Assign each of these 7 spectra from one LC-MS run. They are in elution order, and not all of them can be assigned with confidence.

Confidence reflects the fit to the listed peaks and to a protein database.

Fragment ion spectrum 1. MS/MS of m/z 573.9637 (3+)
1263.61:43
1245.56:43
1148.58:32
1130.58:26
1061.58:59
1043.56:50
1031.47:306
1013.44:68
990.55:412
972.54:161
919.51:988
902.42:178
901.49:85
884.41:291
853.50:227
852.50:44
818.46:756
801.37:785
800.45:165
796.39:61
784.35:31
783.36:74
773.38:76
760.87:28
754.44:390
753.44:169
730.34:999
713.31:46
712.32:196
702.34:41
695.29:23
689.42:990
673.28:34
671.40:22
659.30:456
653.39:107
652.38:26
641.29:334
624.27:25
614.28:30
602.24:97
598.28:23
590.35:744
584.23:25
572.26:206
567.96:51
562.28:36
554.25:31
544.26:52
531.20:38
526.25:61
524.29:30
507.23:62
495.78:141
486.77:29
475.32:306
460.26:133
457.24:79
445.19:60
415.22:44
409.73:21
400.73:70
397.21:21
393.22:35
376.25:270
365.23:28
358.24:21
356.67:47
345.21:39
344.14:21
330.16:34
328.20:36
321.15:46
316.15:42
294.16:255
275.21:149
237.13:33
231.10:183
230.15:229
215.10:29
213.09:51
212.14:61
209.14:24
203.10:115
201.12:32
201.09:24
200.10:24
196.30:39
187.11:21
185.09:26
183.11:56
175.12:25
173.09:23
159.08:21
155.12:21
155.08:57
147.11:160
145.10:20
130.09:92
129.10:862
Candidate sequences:
* DNVISNSATESIITQK, very weak
Peak identities: 147.11 [y1 +K] | 689.42 [y6] | 345.21 [y6++] | 818.46 [y7 +E] | 409.73 [y7++] | 919.51 [y8 +T] | 460.26 [y8++] | 990.55 [y9 +A] | 730.34 [b7] | 801.37 [b8 +A] | 902.42 [b9 +T] | 1031.47 [b10 +E] | 129.10 [y1-H2O] | 130.09 [y1-NH3] | 671.40 [y6-H2O] | 800.45 [y7-H2O] | 400.73 [y7-H2O++] | 901.49 [y8-H2O] | 972.54 [y9-H2O] | 486.77 [y9-H2O++] | 712.32 [b7-H2O] | 713.31 [b7-NH3] | 783.36 [b8-H2O] | 784.35 [b8-NH3] | 884.41 [b9-H2O] | 702.34 [a7] | 773.38 [a8] | 567.96 [parent-H2O+++] | 145.10 [int AT-CO] | 155.08 [int AT-H2O] | 159.08 [int SA] | 173.09 [int AT] | 183.11 [int IS-H2O] | 201.12 [int IS] | 203.10 [int TE-CO] | 213.09 [int TE-H2O] | 231.10 [int TE]

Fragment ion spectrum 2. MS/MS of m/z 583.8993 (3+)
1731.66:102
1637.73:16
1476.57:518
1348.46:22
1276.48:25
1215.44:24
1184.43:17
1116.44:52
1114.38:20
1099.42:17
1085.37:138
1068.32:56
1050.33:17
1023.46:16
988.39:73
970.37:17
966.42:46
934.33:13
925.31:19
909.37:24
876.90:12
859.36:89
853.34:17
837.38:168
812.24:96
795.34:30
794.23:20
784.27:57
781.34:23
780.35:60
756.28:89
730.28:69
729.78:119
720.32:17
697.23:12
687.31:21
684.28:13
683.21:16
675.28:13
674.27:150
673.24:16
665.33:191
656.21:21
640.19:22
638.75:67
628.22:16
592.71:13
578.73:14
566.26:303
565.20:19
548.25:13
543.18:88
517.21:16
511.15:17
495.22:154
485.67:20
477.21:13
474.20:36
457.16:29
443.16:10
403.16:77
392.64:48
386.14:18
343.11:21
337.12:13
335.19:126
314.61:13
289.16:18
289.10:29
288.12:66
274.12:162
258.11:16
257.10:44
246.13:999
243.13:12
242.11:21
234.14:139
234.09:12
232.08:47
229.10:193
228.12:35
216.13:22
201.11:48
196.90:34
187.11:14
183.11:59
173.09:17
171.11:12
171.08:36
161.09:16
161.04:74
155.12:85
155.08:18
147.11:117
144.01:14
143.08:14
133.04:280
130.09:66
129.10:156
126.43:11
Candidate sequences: none found

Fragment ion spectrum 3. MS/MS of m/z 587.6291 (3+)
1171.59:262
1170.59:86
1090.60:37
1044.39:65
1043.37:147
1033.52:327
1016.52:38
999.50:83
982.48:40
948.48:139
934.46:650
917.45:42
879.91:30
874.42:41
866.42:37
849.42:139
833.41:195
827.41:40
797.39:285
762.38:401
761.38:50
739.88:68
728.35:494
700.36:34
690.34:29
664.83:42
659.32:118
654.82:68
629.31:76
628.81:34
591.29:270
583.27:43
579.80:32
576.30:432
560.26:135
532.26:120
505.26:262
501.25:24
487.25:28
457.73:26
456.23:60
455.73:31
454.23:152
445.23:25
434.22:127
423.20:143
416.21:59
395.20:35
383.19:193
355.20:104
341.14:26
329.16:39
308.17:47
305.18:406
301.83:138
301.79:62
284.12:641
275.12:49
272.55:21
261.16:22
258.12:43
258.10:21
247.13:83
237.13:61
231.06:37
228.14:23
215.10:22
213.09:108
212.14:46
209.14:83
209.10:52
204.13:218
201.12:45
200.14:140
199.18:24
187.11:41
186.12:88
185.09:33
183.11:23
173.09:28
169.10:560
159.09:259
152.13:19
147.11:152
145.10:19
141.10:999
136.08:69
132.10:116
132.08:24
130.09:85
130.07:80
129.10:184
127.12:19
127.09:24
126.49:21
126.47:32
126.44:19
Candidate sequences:
* [Delta:H(2)C(2)]-AADVAHHVTAWAAETGK, strong
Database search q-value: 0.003
Taxon: Sordaria macrospora
Peak identities: 147.11 [y1 +K] | 204.13 [y2 +G] | 305.18 [y3 +T] | 434.22 [y4 +E] | 505.26 [y5 +A] | 576.30 [y6 +A] | 762.38 [y7 +W] | 833.41 [y8 +A] | 934.46 [y9 +T] | 1033.52 [y10 +V] | 1170.59 [y11 +H] | 169.10 [b2 +[Delta:H(2)C(2)]-AA] | 284.12 [b3 +D] | 383.19 [b4 +V] | 454.23 [b5 +A] | 591.29 [b6 +H] | 728.35 [b7 +H] | 827.41 [b8 +V] | 999.50 [b10 +TA] | 628.81 [b12++ +WA] | 129.10 [y1-H2O] | 130.09 [y1-NH3] | 186.12 [y2-H2O] | 187.11 [y2-NH3] | 416.21 [y4-H2O] | 209.10 [y4-NH3++] | 487.25 [y5-H2O] | 455.73 [b9-H2O++] | 141.10 [a2] | 355.20 [a4] | 145.10 [int TA-CO] | 173.09 [int TA] | 183.11 [int VT-H2O] | 201.12 [int VT] | 209.14 [int HV-CO] | 215.10 [int DV] | 237.13 [int HV] | 247.13 [int HH-CO] | 258.12 [int AW] | 275.12 [int HH] | 308.17 [int VAH] | 329.16 [int AWA] | 423.20 [int DVAH] | 445.23 [int VAHH] | 159.09 [imm W]

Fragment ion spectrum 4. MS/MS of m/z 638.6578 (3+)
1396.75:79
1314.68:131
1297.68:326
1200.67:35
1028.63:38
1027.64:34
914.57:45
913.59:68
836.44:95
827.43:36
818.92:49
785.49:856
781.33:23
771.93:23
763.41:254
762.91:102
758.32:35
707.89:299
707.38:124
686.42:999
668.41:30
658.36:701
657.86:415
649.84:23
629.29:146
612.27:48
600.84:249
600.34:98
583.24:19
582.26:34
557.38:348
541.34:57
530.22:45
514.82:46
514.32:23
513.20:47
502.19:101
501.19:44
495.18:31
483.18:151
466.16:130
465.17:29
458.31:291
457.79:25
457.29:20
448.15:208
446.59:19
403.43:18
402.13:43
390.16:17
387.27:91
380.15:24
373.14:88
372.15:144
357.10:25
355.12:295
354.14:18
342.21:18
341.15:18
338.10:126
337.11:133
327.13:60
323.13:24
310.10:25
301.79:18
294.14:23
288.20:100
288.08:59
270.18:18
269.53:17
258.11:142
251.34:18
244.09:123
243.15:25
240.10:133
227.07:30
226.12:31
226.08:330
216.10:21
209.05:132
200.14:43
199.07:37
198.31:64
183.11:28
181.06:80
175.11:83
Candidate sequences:
* ENEQVN[Deamidated]GDNKVEVAVLR, moderate
* ENEQVNGDN[Deamidated]KVEVAVLR, very weak
Taxon: Sordaria macrospora
Peak identities under the best match: 288.20 [y2 +LR] | 387.27 [y3 +V] | 458.31 [y4 +A] | 557.38 [y5 +V] | 686.42 [y6 +E] | 785.49 [y7 +V] | 913.59 [y8 +K] | 457.29 [y8++] | 1027.64 [y9 +N] | 514.32 [y9++] | 600.34 [y11++ +GD] | 1314.68 [y12 +N[Deamidated]] | 657.86 [y12++] | 707.38 [y13++ +V] | 244.09 [b2 +EN] | 373.14 [b3 +E] | 501.19 [b4 +Q] | 668.41 [y6-H2O] | 1297.68 [y12-NH3] | 1396.75 [y13-NH3] | 762.91 [y14-NH3++] | 827.43 [y15-NH3++] | 226.08 [b2-H2O] | 227.07 [b2-NH3] | 355.12 [b3-H2O] | 483.18 [b4-H2O] | 583.24 [b5-NH3] | 216.10 [a2] | 240.10 [int EQ-H2O] | 243.15 [int NK] | 258.11 [int EQ] | 270.18 [int VAV] | 288.08 [int N[Deamidated]GD] | 342.21 [int NKV] | 354.14 [int NEQ-H2O] | 372.15 [int NEQ] | 402.13 [int N[Deamidated]GDN]

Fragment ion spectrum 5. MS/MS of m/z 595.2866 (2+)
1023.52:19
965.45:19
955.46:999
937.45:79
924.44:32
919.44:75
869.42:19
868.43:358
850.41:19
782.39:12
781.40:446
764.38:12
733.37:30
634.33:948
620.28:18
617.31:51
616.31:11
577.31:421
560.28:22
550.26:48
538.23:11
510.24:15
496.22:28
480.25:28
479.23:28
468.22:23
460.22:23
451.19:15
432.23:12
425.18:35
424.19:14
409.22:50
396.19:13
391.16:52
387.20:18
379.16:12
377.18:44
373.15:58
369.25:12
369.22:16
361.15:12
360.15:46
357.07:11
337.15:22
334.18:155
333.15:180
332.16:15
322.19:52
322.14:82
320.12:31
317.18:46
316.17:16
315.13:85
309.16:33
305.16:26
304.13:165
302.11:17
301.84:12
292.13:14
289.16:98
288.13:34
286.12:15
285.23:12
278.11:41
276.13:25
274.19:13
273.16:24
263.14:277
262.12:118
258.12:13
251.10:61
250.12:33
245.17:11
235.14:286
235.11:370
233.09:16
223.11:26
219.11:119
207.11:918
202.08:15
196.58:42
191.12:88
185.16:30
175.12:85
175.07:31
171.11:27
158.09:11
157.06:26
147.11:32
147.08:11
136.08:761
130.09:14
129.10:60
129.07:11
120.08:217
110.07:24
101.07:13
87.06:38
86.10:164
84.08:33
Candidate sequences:
* AYSSFGPASFR, very strong
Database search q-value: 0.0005
Taxon: Sordaria macrospora
Peak identities: 175.12 [y1 +R] | 322.19 [y2 +F] | 409.22 [y3 +S] | 480.25 [y4 +A] | 577.31 [y5 +P] | 289.16 [y5++] | 634.33 [y6 +G] | 781.40 [y7 +F] | 868.43 [y8 +S] | 955.46 [y9 +S] | 235.11 [b2 +AY] | 322.14 [b3 +S] | 158.09 [y1-NH3] | 305.16 [y2-NH3] | 560.28 [y5-NH3] | 617.31 [y6-NH3] | 309.16 [y6-NH3++] | 850.41 [y8-H2O] | 937.45 [y9-H2O] | 304.13 [b3-H2O] | 391.16 [b4-H2O] | 538.23 [b5-H2O] | 207.11 [a2] | 147.08 [int SS-CO] | 157.06 [int SS-H2O] | 175.07 [int SS] | 223.11 [int YS-CO] | 233.09 [int YS-H2O] | 251.10 [int YS] | 292.13 [int SFG] | 379.16 [int SSFG] | 120.08 [imm F] | 136.08 [imm Y]

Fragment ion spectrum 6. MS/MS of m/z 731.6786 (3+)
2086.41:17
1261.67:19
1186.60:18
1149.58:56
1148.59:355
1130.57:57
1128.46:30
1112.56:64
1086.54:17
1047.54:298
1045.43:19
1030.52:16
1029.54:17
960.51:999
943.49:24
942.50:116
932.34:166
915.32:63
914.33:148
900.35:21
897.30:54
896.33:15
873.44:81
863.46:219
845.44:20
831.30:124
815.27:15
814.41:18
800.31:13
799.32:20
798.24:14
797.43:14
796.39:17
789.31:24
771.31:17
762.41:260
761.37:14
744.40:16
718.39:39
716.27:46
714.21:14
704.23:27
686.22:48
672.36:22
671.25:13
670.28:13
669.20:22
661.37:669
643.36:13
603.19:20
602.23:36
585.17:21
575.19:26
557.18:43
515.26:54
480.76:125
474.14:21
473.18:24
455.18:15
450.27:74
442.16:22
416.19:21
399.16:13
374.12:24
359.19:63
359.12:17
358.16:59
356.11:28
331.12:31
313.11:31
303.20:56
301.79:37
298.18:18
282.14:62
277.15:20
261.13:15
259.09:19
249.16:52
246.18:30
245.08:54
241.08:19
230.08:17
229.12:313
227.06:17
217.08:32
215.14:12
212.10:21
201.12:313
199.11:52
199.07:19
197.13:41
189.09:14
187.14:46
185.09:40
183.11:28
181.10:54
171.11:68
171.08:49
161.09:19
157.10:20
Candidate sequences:
* VEEDENDTITSPTTPNFGVK, very strong
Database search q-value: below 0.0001
Taxon: Sordaria macrospora
Peak identities: 246.18 [y2 +VK] | 303.20 [y3 +G] | 450.27 [y4 +F] | 661.37 [y6 +PN] | 762.41 [y7 +T] | 863.46 [y8 +T] | 960.51 [y9 +P] | 480.76 [y9++] | 1047.54 [y10 +S] | 1148.59 [y11 +T] | 1261.67 [y12 +I] | 229.12 [b2 +VE] | 358.16 [b3 +E] | 473.18 [b4 +D] | 602.23 [b5 +E] | 716.27 [b6 +N] | 831.30 [b7 +D] | 932.34 [b8 +T] | 1045.43 [b9 +I] | 744.40 [y7-H2O] | 845.44 [y8-H2O] | 942.50 [y9-H2O] | 943.49 [y9-NH3] | 1029.54 [y10-H2O] | 1030.52 [y10-NH3] | 1130.57 [y11-H2O] | 455.18 [b4-H2O] | 914.33 [b8-H2O] | 915.32 [b8-NH3] | 1128.46 [b10-H2O] | 201.12 [a2] | 157.10 [int GV] | 161.09 [int TS-CO] | 171.08 [int TS-H2O] | 171.11 [int PT-CO] | 181.10 [int PT-H2O] | 185.09 [int SP] | 187.14 [int TI-CO] | 189.09 [int TS] | 197.13 [int TI-H2O] | 199.07 [int DT-H2O] | 199.11 [int PT] | 212.10 [int PN] | 215.14 [int TI] | 217.08 [int DT] | 227.06 [int ED-H2O] | 230.08 [int ND] | 241.08 [int EE-H2O] | 245.08 [int ED] | 259.09 [int EE] | 313.11 [int NDT-H2O] | 331.12 [int NDT] | 356.11 [int EED-H2O] | 359.12 [int DEN] | 374.12 [int EED] | 416.19 [int PNFG] | 474.14 [int DEND] | 515.26 [int PNFGV]

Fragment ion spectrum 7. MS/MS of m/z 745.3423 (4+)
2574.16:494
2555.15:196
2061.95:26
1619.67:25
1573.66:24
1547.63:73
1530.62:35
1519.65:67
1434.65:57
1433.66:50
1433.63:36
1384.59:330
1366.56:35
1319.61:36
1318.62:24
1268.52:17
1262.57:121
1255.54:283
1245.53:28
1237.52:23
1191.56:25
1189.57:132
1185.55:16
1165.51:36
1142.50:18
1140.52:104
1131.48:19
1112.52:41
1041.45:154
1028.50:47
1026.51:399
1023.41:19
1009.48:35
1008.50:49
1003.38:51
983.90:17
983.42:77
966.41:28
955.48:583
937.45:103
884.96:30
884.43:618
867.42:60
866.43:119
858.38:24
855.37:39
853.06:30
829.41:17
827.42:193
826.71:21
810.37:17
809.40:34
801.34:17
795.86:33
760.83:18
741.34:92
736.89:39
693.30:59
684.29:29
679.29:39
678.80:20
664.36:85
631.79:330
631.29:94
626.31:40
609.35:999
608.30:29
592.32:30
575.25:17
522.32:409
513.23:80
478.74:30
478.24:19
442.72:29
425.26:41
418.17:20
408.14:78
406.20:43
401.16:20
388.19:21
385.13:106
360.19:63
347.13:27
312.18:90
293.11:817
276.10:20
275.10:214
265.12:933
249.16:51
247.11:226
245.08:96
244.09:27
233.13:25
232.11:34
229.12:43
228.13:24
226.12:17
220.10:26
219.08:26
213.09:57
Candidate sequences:
* EYIPDGDKLDNEGVDEYAAGW[Dioxidation]SPLHR, strong
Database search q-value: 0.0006
Peak identities: 312.18 [y2 +HR] | 425.26 [y3 +L] | 522.32 [y4 +P] | 609.35 [y5 +S] | 827.42 [y6 +W[Dioxidation]] | 884.43 [y7 +G] | 442.72 [y7++] | 955.48 [y8 +A] | 478.24 [y8++] | 1026.51 [y9 +A] | 1189.57 [y10 +Y] | 1318.62 [y11 +E] | 1433.63 [y12 +D] | 858.38 [y23+++] | 293.11 [b2 +EY] | 406.20 [b3 +I] | 592.32 [y5-NH3] | 809.40 [y6-H2O] | 866.43 [y7-H2O] | 867.42 [y7-NH3] | 937.45 [y8-H2O] | 1008.50 [y9-H2O] | 1009.48 [y9-NH3] | 2555.15 [y23-H2O] | 275.10 [b2-H2O] | 388.19 [b3-H2O] | 1268.52 [b23-H2O++] | 265.12 [a2] | 213.09 [int PD] | 229.12 [int LD] | 244.09 [int NE] | 245.08 [int DE] | 347.13 [int AGW[Dioxidation]] | 385.13 [int PDGD] | 408.14 [int DEY] | 418.17 [int AAGW[Dioxidation]] | 513.23 [int PDGDK] | 626.31 [int PDGDKL]

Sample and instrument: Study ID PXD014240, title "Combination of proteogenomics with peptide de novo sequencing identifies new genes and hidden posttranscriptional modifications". Source organism: Sordaria macrospora. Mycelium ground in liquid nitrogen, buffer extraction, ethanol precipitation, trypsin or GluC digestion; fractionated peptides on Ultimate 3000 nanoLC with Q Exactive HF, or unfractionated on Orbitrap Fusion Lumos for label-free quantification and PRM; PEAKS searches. Recorded for this sample: strain: R19027 (wild type); genotype: wild type; genome: PRJNA391581; material: mycelium; time: 7 days; medium: BMM liquid medium; method: trypsin digestion, pH 8. The peptides come from proteins digested with trypsin.